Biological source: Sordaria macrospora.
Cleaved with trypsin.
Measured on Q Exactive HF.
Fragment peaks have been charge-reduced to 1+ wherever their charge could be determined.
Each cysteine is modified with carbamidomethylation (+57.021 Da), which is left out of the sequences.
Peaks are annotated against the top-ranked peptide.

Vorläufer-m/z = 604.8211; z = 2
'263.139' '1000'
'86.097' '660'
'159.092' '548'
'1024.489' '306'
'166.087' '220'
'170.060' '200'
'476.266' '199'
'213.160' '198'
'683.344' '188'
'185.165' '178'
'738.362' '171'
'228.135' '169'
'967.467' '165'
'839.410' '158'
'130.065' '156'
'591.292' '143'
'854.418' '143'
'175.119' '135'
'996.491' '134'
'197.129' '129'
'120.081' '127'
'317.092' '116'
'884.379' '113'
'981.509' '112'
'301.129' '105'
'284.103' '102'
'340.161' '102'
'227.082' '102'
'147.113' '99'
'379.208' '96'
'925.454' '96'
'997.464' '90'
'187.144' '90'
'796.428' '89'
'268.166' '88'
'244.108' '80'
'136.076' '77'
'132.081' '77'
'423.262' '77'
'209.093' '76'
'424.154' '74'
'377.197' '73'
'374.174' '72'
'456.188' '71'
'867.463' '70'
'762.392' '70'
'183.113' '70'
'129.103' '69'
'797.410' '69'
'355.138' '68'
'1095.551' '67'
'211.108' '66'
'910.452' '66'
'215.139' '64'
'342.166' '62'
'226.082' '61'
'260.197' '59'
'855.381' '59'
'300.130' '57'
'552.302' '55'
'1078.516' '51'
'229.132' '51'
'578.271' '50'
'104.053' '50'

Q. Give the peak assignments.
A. {"y1": 147.113, "y2": 260.197, "y3": 423.262, "y4": 552.302, "y5": 683.344, "y6": 796.428, "y7": 867.463, "y8": 981.509, "y9": 1095.551, "b2": 228.135, "y1-H2O": 129.103, "y9-NH3": 1078.516, "b2-NH3": 211.108, "internal NNA": 300.130, "internal IME": 374.174, "internal MEY": 424.154, "imm L/I": 86.097, "imm M": 104.053, "imm Y": 136.076}

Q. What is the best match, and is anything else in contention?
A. INNAIMEYIK
Certainty: 99%